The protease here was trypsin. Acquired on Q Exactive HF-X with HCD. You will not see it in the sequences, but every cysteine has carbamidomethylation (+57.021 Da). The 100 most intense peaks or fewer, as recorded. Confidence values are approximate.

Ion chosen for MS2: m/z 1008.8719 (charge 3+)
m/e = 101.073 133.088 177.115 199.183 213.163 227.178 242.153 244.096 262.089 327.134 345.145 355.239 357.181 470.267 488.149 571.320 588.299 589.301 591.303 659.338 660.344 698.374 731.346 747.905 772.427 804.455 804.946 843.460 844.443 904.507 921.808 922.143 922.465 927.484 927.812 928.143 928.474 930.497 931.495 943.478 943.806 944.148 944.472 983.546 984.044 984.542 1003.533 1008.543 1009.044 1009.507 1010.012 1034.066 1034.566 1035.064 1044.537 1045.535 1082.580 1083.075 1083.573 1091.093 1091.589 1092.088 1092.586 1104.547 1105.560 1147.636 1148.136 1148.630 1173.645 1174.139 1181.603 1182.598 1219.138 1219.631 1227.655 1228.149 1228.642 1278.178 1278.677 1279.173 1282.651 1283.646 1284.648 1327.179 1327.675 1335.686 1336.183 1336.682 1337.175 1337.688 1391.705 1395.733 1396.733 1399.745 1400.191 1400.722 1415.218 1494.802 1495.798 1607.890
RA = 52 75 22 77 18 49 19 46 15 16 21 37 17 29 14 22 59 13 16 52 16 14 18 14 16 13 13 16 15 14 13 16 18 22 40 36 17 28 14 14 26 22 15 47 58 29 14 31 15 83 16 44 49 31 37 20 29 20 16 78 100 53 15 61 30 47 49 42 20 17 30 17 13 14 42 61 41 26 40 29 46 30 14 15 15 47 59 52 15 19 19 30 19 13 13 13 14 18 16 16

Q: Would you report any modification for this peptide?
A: Modifications to report: none.

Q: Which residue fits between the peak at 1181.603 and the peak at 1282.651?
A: Gap 101.048: threonine (T), residue mass 101.048.

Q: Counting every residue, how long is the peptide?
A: The peptide is 28 residues long.

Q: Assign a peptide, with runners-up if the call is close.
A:
1. LLQDTCLNTGTTVIVITHNSAIAPMANR 99%

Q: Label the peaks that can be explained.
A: 101.073 (imm Q), 199.183 (a2), 213.163 (int VI), 227.178 (b2), 242.153 (int LQ), 244.096 (int QD), 262.089 (int TC), 327.134 (int QDT-H2O), 345.145 (int QDT), 355.239 (b3), 357.181 (int LQD), 470.267 (b4), 571.320 (b5), 588.299 (y5), 589.301 (y5 M+1), 591.303 (y11²⁺), 659.338 (y6), 660.344 (y6 M+1), 698.374 (y13²⁺), 731.346 (b6), 747.905 (y14²⁺), 772.427 (y7), 804.455 (y15²⁺), 843.460 (y8), 844.443 (b7), 904.507 (y17²⁺), 930.497 (y9), 931.495 (y9 M+1), 983.546 (y19²⁺), 984.044 (y19²⁺ M+1), 984.542 (y19²⁺ M+2), 1034.066 (y20²⁺), 1034.566 (y20²⁺ M+1), 1035.064 (y20²⁺ M+2), 1044.537 (y10), 1045.535 (y10 M+1), 1082.580 (y21-NH3²⁺), 1083.075 (y21-NH3²⁺ M+1), 1083.573 (y21-NH3²⁺ M+2), 1091.093 (y21²⁺), 1091.589 (y21²⁺ M+1), 1092.088 (y21²⁺ M+2), 1092.586 (y21²⁺ M+3), 1147.636 (y22²⁺), 1148.136 (y22²⁺ M+1), 1148.630 (y22²⁺ M+2), 1181.603 (y11), 1182.598 (y11 M+1), 1227.655 (y23²⁺), 1228.149 (y23²⁺ M+1), 1228.642 (y23²⁺ M+2), 1278.178 (y24²⁺), 1278.677 (y24²⁺ M+1), 1279.173 (y24²⁺ M+2), 1282.651 (y12), 1283.646 (y12 M+1), 1284.648 (y12 M+2), 1327.179 (y25-NH3²⁺), 1327.675 (y25-NH3²⁺ M+1), 1335.686 (y25²⁺), 1336.183 (y25²⁺ M+1), 1336.682 (y25²⁺ M+2), 1337.175 (y25²⁺ M+3), 1395.733 (y13), 1396.733 (y13 M+1), 1494.802 (y14), 1495.798 (y14 M+1), 1607.890 (y15)